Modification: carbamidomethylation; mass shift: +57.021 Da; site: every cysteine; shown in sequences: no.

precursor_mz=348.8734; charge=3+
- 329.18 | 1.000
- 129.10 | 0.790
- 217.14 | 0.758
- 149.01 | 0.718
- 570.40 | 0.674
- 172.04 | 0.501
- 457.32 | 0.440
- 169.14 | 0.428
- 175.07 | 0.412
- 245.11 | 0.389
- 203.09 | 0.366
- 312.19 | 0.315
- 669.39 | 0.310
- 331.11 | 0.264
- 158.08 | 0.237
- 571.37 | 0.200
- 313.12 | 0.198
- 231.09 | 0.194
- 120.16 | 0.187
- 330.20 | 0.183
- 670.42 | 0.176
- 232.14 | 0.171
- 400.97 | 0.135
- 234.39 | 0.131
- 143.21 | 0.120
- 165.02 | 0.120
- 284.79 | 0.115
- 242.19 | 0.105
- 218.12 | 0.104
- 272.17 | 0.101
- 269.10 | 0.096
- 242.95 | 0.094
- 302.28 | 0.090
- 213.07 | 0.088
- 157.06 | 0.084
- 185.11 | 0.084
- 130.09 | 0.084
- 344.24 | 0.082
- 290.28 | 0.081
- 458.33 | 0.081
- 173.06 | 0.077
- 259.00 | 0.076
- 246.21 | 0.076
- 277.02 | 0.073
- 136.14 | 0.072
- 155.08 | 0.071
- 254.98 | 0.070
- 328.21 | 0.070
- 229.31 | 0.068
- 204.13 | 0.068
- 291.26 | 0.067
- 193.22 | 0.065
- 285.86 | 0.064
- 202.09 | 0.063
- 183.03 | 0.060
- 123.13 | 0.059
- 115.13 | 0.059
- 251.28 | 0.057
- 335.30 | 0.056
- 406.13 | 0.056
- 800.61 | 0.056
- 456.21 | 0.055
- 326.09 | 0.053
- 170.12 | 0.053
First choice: MLMVLKPGR, 0.99
Explained intensity: 44% | Residues whose order the peaks leave open: M1-L2, L5-K6
Fragment assignments:
- 329.18 | 1.000 y_3
- 129.10 | 0.790 n/a
- 217.14 | 0.758 a_2
- 149.01 | 0.718 n/a
- 570.40 | 0.674 y_5
- 172.04 | 0.501 n/a
- 457.32 | 0.440 y_4 or y_8^2+
- 169.14 | 0.428 n/a
- 175.07 | 0.412 y_1
- 245.11 | 0.389 b_2
- 203.09 | 0.366 n/a
- 312.19 | 0.315 y_3-17
- 669.39 | 0.310 y_6
- 331.11 | 0.264 n/a
- 158.08 | 0.237 y_1-17
- 571.37 | 0.200 y_5 13C
- 313.12 | 0.198 n/a
- 231.09 | 0.194 n/a
- 120.16 | 0.187 n/a
- 330.20 | 0.183 n/a
- 670.42 | 0.176 y_6 13C
- 232.14 | 0.171 y_2
- 400.97 | 0.135 y_7^2+
- 234.39 | 0.131 n/a
- 143.21 | 0.120 n/a
- 165.02 | 0.120 n/a
- 284.79 | 0.115 n/a
- 242.19 | 0.105 n/a
- 218.12 | 0.104 n/a
- 272.17 | 0.101 n/a
- 269.10 | 0.096 n/a
- 242.95 | 0.094 n/a
- 302.28 | 0.090 n/a
- 213.07 | 0.088 n/a
- 157.06 | 0.084 y_1-18
- 185.11 | 0.084 n/a
- 130.09 | 0.084 n/a
- 344.24 | 0.082 n/a
- 290.28 | 0.081 n/a
- 458.33 | 0.081 n/a
- 173.06 | 0.077 n/a
- 259.00 | 0.076 n/a
- 246.21 | 0.076 n/a
- 277.02 | 0.073 n/a
- 136.14 | 0.072 n/a
- 155.08 | 0.071 n/a
- 254.98 | 0.070 n/a
- 328.21 | 0.070 n/a
- 229.31 | 0.068 n/a
- 204.13 | 0.068 n/a
- 291.26 | 0.067 n/a
- 193.22 | 0.065 n/a
- 285.86 | 0.064 n/a
- 202.09 | 0.063 n/a
- 183.03 | 0.060 n/a
- 123.13 | 0.059 n/a
- 115.13 | 0.059 n/a
- 251.28 | 0.057 n/a
- 335.30 | 0.056 y_6^2+
- 406.13 | 0.056 n/a
- 800.61 | 0.056 y_7
- 456.21 | 0.055 n/a
- 326.09 | 0.053 n/a
- 170.12 | 0.053 n/a

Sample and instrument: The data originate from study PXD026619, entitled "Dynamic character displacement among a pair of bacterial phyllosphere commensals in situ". Organisms in this study: Rhizobium sp. Leaf68 and Sphingomonas sp. Leaf257. Enzymatic digestion was performed using trypsin. Acquisition: HCD on Orbitrap Fusion. Fragments were measured at unit resolution, so match them within 0.5 m/z.